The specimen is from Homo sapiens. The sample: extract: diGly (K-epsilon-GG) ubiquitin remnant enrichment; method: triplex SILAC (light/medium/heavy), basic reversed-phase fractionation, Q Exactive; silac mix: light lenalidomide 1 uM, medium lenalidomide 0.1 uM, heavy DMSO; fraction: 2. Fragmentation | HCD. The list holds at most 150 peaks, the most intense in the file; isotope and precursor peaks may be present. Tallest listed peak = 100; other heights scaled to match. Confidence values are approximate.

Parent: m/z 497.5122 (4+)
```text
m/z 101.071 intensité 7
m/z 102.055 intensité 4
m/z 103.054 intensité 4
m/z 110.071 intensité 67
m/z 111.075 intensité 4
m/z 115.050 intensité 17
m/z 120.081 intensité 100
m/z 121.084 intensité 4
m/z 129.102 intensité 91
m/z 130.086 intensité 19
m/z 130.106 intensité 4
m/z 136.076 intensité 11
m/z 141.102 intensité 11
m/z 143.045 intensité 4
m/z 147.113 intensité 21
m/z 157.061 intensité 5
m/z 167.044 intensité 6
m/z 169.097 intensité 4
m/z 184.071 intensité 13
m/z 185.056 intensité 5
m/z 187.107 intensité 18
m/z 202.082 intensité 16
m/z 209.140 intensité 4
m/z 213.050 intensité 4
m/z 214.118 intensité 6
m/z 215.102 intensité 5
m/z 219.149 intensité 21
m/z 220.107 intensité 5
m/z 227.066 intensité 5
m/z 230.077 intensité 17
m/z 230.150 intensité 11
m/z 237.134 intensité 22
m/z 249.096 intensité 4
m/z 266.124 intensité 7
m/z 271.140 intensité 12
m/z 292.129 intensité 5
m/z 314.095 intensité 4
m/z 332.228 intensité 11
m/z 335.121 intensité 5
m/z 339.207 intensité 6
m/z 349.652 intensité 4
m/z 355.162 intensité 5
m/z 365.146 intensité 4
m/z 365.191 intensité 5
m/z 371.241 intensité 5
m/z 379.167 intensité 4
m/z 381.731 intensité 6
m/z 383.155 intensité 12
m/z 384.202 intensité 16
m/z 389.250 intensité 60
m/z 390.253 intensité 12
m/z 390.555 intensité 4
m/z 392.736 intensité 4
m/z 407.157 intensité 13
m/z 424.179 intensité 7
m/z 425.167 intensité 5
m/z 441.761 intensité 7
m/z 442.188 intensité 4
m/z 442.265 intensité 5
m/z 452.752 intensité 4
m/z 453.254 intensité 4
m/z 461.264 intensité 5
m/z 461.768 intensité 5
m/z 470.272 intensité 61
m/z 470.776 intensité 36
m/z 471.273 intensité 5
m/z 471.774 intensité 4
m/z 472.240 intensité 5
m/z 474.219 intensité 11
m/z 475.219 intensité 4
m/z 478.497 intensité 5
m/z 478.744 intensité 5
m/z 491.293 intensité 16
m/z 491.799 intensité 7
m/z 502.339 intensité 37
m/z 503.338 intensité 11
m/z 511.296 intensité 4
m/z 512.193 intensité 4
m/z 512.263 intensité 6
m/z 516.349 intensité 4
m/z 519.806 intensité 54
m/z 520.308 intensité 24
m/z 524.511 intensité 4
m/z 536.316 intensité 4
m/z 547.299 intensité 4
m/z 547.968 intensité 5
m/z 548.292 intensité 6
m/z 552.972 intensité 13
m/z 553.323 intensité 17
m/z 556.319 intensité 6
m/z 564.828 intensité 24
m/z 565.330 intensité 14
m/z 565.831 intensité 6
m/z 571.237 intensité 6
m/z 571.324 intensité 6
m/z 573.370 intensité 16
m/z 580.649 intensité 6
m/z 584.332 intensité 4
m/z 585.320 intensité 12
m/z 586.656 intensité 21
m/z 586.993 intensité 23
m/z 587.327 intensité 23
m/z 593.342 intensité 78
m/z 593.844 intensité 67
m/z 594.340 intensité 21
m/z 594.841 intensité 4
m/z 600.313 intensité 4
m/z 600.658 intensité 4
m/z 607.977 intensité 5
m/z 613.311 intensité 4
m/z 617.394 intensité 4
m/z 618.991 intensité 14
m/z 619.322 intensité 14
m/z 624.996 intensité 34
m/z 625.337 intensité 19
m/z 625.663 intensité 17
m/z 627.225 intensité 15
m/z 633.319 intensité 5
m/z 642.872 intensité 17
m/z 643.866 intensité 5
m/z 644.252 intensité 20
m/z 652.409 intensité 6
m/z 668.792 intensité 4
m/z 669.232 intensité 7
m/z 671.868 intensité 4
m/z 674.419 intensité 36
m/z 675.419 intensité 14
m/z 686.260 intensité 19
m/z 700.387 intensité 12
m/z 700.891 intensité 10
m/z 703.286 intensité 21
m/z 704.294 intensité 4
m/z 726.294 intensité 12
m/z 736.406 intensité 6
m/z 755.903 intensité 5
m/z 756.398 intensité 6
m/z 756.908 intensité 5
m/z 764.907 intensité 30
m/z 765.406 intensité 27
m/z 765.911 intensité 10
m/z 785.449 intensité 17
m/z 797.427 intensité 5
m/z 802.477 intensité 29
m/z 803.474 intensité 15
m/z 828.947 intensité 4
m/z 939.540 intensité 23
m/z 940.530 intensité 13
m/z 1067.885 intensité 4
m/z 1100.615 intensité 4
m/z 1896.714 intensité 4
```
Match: NDTKEDVFVHQTAIKKN
Probability: 0.99
Theoretical neutral mass: 1986.0171 Da
Error: +1.3 ppm
Share of listed intensity explained: 66%
Bond coverage: 15 of 16
Residues the ladder does not order: none
Identified fragments:
imm. Q	101.071
imm. E	102.055
imm. H	110.071
imm. H M+1	111.075
y1-18	115.050
imm. F	120.081
imm. F M+1	121.084
int. DV-28	187.107
a2	202.082
int. VH-28	209.140
b2-17	213.050
int. DV	215.102
b2	230.077
int. TK	230.150
int. VH	237.134
int. HQ	266.124
b3-17	314.095
int. VHQ	365.191
y3-18	371.241
int. FVH	384.202
y3	389.250
y3 M+1	390.253
y7-18(2+)	392.736
b4-17	442.188
y8-18(2+)	461.264
y8-18(2+) M+1	461.768
y8(2+)	470.272
y8(2+) M+1	470.776
y8(2+) M+2	471.273
y8(2+) M+3	471.774
int. KEDV	472.240
int. DTKE	474.219
int. DTKE M+1	475.219
y4	502.339
y4 M+1	503.338
y9-17(2+)	511.296
int. FVHQ	512.263
y9(2+)	519.806
y9(2+) M+1	520.308
y14(3+)	552.972
b5-17	571.237
y5	573.370
y10-18(2+)	584.332
y15(3+)	586.656
y15(3+) M+1	586.993
y15(3+) M+2	587.327
y10(2+)	593.342
y10(2+) M+1	593.844
y10(2+) M+2	594.340
y10(2+) M+3	594.841
b16(3+)	618.991
b16(3+) M+1	619.322
y16(3+)	624.996
y11(2+)	642.872
y6	674.419
y6 M+1	675.419
b6-17	686.260
y12(2+)	700.387
y12(2+) M+1	700.891
b6	703.286
b6 M+1	704.294
y13-18(2+)	755.903
y13-17(2+)	756.398
y13(2+)	764.907
y13(2+) M+1	765.406
y13(2+) M+2	765.911
y7-17	785.449
y7	802.477
y7 M+1	803.474
y14(2+)	828.947
y8	939.540